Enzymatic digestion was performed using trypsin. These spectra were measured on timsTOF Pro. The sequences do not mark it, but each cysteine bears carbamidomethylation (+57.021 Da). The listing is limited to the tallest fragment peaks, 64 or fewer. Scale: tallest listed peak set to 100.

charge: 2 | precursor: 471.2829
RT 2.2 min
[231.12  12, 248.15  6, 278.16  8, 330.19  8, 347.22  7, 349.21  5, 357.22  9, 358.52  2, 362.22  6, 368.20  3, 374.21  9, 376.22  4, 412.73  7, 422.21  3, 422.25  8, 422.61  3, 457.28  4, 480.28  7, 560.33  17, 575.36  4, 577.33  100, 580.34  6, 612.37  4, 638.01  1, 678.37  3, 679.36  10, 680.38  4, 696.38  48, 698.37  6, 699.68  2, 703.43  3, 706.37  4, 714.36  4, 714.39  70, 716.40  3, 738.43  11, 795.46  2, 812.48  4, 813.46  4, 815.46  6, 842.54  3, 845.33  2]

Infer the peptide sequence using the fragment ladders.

With a charge of 2+, the precursor at m/z 471.2829 amounts to 940.551 Da as a neutral molecule.

y ions in order from the C-terminus, measured from water plus a proton (19.018):
y 480.28: +461.26 = an unassigned stretch
y 577.33: +97.05 = P
y 714.39: +137.06 = H
How far from the last y ion to MH+? 227.17 = a gap that may be K + V (this step gives no order)

b ladder, starting at 1.007 for a proton, read from the N-terminus:
b 575.36: +574.35 = an unassigned stretch
b 738.43: +163.07 = Y
b 795.46: +57.03 = G
Going from the last b ion to the whole peptide (MH+ minus water): 128.09 = K

Given the precursor mass, the b ion at 575.36 and the y ion at 480.28 break bonds that are 113.07 apart: L/I

Partial sequence: (227.17 Da)HPLYGK. Each L may be isoleucine.

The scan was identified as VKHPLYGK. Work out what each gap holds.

227.17: VK, 227.163 by calculation
Total: 940.549 Da calculated, 940.551 Da from the precursor.

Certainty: 0.99
Peak annotations:
347.22	b3-H2O
374.21	internal PLY
480.28	y4
575.36	b5
577.33	y5
714.39	y6
738.43	b6
795.46	b7